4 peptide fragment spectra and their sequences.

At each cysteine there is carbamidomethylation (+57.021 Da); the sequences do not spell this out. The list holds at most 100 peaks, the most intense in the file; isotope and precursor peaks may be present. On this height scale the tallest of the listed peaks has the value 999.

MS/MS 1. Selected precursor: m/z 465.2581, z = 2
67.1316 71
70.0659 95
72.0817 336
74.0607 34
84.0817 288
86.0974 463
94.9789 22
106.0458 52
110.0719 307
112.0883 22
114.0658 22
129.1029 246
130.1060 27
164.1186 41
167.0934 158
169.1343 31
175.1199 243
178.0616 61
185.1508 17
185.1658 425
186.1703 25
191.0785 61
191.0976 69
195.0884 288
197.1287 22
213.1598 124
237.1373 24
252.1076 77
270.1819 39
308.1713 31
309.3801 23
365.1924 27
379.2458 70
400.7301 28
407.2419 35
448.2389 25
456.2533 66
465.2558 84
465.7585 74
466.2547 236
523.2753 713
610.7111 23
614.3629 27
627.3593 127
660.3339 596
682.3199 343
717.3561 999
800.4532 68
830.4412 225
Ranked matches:
1) VIGHGPGHR [0.95]
Annotated peaks:
70.0659	immonium P
72.0817	immonium V
86.0974	immonium L/I
110.0719	immonium H
112.0883	immonium R-NH3
167.0934	int. GH-CO
175.1199	y1
185.1658	a2
186.1703	a2 13C
195.0884	int. GH
213.1598	b2
252.1076	int. GHG
270.1819	b3
308.1713	int. IGH
365.1924	int. IGHG
379.2458	a4
407.2419	b4
456.2533	p-H2O²⁺
465.2558	p²⁺
465.7585	p²⁺ 13C
523.2753	y5
660.3339	y6
717.3561	y7
830.4412	y8

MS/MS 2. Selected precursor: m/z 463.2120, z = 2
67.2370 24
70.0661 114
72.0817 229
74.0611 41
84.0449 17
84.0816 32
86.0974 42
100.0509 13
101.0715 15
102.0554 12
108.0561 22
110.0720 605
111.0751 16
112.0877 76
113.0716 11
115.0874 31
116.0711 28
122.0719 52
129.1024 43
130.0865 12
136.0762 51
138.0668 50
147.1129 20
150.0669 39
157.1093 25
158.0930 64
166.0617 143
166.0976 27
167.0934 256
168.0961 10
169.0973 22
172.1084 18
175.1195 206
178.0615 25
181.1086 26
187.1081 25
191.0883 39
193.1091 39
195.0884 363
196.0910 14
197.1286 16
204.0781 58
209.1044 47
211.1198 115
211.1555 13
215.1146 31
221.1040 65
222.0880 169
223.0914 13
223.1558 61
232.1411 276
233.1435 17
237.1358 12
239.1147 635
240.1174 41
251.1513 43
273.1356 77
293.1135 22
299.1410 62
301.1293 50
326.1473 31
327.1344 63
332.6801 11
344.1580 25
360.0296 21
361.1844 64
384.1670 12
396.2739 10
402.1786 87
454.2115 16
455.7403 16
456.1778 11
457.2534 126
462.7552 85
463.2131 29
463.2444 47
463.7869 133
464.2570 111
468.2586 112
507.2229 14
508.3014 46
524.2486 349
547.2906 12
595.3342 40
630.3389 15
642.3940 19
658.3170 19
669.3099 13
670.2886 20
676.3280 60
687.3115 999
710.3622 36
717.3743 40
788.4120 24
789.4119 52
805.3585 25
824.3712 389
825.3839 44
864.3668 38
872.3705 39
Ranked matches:
1) THYYEGR [0.99]
Annotated peaks:
74.0611	a1
84.0449	immonium E-H2O
102.0554	immonium E
110.0720	immonium H
111.0751	immonium H 13C
112.0877	immonium R-NH3
136.0762	immonium Y
157.1093	y1-H2O
158.0930	y1-NH3
175.1195	y1
211.1198	a2
215.1146	y2-NH3
221.1040	b2-H2O
232.1411	y2
233.1435	y2 13C
239.1147	b2
240.1174	b2 13C
273.1356	int. HY-CO
293.1135	int. YE
299.1410	int. YY-CO
301.1293	int. HY
327.1344	int. YY
344.1580	y5²⁺
361.1844	y3
384.1670	b3-H2O
402.1786	b3
454.2115	p-H2O²⁺
456.1778	int. YYE
463.2131	p²⁺
507.2229	y4-NH3
524.2486	y4
670.2886	y5-NH3
687.3115	y5
824.3712	y6

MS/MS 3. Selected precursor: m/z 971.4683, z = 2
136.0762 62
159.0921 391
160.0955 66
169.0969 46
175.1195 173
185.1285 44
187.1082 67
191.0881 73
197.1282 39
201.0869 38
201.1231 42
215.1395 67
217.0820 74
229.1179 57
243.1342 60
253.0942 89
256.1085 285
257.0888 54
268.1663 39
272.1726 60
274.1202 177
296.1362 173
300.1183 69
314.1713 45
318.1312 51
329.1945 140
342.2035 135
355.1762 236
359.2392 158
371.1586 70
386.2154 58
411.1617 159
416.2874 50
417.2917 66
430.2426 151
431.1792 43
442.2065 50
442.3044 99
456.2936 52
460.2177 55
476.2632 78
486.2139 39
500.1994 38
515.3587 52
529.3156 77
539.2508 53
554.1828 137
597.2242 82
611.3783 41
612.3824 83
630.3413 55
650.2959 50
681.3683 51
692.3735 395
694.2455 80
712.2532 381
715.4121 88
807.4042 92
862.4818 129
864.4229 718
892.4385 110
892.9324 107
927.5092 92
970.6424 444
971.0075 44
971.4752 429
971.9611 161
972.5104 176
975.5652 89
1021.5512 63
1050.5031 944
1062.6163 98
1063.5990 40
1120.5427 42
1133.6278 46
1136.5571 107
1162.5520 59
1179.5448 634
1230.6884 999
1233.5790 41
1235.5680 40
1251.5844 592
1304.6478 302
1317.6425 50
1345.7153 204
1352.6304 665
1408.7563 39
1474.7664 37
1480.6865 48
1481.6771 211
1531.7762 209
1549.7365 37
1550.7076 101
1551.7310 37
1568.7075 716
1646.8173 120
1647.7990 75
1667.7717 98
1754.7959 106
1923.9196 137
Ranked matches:
1) TGHDGEDPASLFGAIDALR [0.99]
Annotated peaks:
175.1195	y1
296.1362	b3
359.2392	y3
371.1586	int. DPAS
411.1617	b4
597.2242	b6
694.2455	b7-H2O
712.2532	b7
715.4121	y7
862.4818	y8
892.4385	y17²⁺
892.9324	y17²⁺ 13C
971.4752	p²⁺
975.5652	y9
1133.6278	y11
1230.6884	y12
1345.7153	y13
1474.7664	y14
1531.7762	y15
1646.8173	y16

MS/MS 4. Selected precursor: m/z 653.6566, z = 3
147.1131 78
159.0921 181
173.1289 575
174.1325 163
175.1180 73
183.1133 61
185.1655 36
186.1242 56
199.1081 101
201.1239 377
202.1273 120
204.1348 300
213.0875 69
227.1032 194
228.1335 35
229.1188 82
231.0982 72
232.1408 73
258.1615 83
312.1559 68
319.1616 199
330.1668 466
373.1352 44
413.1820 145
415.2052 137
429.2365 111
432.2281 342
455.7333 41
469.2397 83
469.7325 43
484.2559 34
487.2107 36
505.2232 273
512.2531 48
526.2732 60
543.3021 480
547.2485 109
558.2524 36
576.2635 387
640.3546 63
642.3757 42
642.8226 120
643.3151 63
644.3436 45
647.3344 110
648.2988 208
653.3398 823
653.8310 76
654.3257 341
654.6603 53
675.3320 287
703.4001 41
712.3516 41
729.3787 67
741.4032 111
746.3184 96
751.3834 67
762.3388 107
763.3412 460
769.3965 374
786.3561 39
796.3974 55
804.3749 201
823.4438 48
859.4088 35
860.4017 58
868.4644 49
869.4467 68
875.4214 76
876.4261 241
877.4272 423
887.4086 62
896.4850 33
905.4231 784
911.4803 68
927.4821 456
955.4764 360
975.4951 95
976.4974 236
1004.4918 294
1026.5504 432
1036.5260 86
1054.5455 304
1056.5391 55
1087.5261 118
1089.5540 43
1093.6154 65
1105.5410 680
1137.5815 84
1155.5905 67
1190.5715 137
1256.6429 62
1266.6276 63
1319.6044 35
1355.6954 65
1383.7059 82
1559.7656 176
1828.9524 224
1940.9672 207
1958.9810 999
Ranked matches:
1) RGSGGKPEWVTEVAGEDGK [0.99]
Annotated peaks:
147.1131	y1
159.0921	immonium W
186.1242	y2-H2O
204.1348	y2
228.1335	int. VAG
312.1559	int. VTE-H2O
319.1616	y3
330.1668	int. VTE
373.1352	int. AGED
413.1820	int. PEW
415.2052	b5
429.2365	int. VTEV
469.2397	b9-H2O²⁺
469.7325	b9-NH3²⁺
487.2107	y5-H2O
505.2232	y5
512.2531	int. PEWV
526.2732	b6-NH3
543.3021	b6
558.2524	y6-H2O
576.2635	y6
640.3546	b7
642.8226	b12²⁺
675.3320	y7
741.4032	a8
751.3834	b8-H2O
769.3965	b8
804.3749	y8
887.4086	y9-H2O
905.4231	y9
927.4821	a9
955.4764	b9
1004.4918	y10
1026.5504	a10
1036.5260	b10-H2O
1054.5455	b10
1137.5815	b11-H2O
1155.5905	b11
1190.5715	y11
1266.6276	b12-H2O
1319.6044	y12
1383.7059	b13

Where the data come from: Source organism: Streptomyces rimosus subsp. rimosus. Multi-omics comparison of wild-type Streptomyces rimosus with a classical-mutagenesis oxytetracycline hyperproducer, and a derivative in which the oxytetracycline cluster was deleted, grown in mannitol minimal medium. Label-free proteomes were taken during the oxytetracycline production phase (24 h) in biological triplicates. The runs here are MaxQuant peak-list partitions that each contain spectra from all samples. Digest: trypsin. The instrument was Q Exactive HF. Multiply charged fragments may be listed at their singly charged m/z, since the data were charge-deconvoluted.